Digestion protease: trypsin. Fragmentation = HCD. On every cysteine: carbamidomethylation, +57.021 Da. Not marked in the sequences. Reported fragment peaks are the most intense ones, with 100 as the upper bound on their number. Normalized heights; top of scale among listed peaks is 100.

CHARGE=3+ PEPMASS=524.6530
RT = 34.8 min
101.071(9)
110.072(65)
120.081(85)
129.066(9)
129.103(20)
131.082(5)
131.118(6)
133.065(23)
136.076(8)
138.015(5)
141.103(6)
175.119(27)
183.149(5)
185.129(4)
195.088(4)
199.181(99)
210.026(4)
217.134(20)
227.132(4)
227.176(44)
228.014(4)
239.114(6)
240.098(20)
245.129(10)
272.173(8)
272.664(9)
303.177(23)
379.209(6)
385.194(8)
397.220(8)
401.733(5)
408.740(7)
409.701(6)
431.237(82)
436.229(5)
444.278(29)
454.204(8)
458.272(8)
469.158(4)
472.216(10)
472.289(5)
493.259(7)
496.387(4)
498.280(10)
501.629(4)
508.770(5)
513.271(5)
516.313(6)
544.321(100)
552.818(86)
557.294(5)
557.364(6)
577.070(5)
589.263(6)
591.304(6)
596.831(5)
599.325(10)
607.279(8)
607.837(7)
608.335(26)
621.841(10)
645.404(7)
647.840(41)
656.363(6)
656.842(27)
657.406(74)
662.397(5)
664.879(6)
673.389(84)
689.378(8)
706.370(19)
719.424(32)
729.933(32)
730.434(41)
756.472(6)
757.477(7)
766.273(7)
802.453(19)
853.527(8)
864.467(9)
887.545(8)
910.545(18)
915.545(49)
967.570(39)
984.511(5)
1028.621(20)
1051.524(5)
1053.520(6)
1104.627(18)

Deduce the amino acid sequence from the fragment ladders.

A neutral mass of 1570.937 Da follows from the precursor at m/z 524.6530 with charge 3+.

y ions in order from the C-terminus, measured from water plus a proton (19.018):
y1 175.119: +156.101 = R
y2 303.177: +128.058 = Q
y3 431.237: +128.060 = Q
y4 544.321: +113.084 = L/I
y5 657.406: +113.085 = L/I
y6 756.472: +99.066 = V
y7 853.527: +97.055 = P
y8 910.545: +57.018 = G
y9 967.570: +57.025 = G
y10 1104.627: +137.057 = H
Difference between MH+ and the last y ion: 467.32 = a gap that this step does not resolve

Beginning at a proton (1.007), read the b ions from the N-terminus:
b2 227.176: +226.169 = perhaps L/I + L/I
b(n) 662.397: +435.221 = a gap that this step does not resolve
b(n) 719.424: +57.027 = G
b(n) 915.545: +196.121 = a gap, perhaps P + V
b(n) 1028.621: +113.076 = L/I

The complement of y 1104.627 lies 241.15 from b 227.176: a gap, perhaps L/I + Q

That gives [gap 226.169][gap 241.15]HGGPVLLQQR; these steps do not settle the rest. Leu and Ile weigh the same, so both are written L.

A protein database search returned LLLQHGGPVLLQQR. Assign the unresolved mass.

226.169: LL, 226.168 by calculation
241.15: LQ, 241.143 by calculation
Calculated mass 1570.931 Da; observed 1570.937 Da.

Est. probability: 99%
Matched peaks:
- 101.071: Q immonium
- 110.072: H immonium
- 175.119: y1
- 195.088: internal HG
- 199.181: a2
- 227.176: b2
- 272.664: y4^2
- 303.177: y2
- 379.209: internal LQH
- 408.740: b8^2
- 431.237: y3
- 436.229: internal LQHG
- 458.272: b9^2
- 544.321: y4
- 552.818: y10^2
- 608.335: y11-NH3^2
- 657.406: y5
- 662.397: b6
- 664.879: y12-NH3^2
- 673.389: y12^2
- 719.424: b7
- 729.933: y13^2
- 730.434: y13^2 iso1
- 756.472: y6
- 853.527: y7
- 887.545: a9
- 910.545: y8
- 915.545: b9
- 967.570: y9
- 1028.621: b10
- 1104.627: y10